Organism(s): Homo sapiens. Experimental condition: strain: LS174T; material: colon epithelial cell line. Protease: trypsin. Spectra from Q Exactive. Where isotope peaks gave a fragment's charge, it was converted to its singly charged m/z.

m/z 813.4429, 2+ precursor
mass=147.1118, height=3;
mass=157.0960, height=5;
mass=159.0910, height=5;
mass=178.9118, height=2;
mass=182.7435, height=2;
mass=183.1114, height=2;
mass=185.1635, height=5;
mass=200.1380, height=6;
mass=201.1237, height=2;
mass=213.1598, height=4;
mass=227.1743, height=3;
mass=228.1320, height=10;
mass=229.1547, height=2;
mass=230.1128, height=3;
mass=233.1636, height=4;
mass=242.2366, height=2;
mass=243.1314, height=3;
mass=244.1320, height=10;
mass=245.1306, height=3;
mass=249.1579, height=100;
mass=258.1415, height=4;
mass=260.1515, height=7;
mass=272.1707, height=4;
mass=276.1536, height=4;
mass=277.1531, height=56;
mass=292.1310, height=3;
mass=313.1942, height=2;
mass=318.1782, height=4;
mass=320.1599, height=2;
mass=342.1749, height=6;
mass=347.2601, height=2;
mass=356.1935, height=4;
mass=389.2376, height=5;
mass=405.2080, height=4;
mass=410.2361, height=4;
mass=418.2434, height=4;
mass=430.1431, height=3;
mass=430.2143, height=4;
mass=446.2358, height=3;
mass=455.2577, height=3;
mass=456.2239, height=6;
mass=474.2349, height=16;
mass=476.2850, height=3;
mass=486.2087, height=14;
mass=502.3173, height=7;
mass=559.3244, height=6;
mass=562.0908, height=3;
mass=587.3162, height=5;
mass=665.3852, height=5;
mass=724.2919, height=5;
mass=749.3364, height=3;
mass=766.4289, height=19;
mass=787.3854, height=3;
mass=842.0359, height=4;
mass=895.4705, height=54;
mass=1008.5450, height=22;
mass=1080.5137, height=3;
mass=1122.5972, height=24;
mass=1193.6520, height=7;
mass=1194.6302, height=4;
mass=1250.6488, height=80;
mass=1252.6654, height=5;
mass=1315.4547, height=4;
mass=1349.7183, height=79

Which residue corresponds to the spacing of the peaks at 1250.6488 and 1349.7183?
Measured gap 99.0695 versus residue mass 99.0684: a match to valine (V).

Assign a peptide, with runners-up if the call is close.
1. YIVGANIETYLLEK, secure

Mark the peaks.
147.1118 [y(1)] | 157.0960 [internal VG] | 185.1635 [internal IV-CO] | 200.1380 [internal NI-CO] | 213.1598 [internal IV] | 227.1743 [internal LL] | 228.1320 [internal NI] | 243.1314 [internal IE] | 249.1579 [a(2)] | 258.1415 [y(2)-H2O] | 276.1536 [y(2)] | 277.1531 [b(2)] | 342.1749 [internal VGAN] | 356.1935 [internal GANI] | 389.2376 [y(3)] | 502.3173 [y(4)] | 665.3852 [y(5)] | 766.4289 [y(6)] | 895.4705 [y(7)] | 1008.5450 [y(8)] | 1122.5972 [y(9)] | 1250.6488 [y(11)] | 1349.7183 [y(12)]

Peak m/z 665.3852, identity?
Ion: y(5). m/z: 665.3852. Corresponds to the last 5 residues (YLLEK), charge 1+.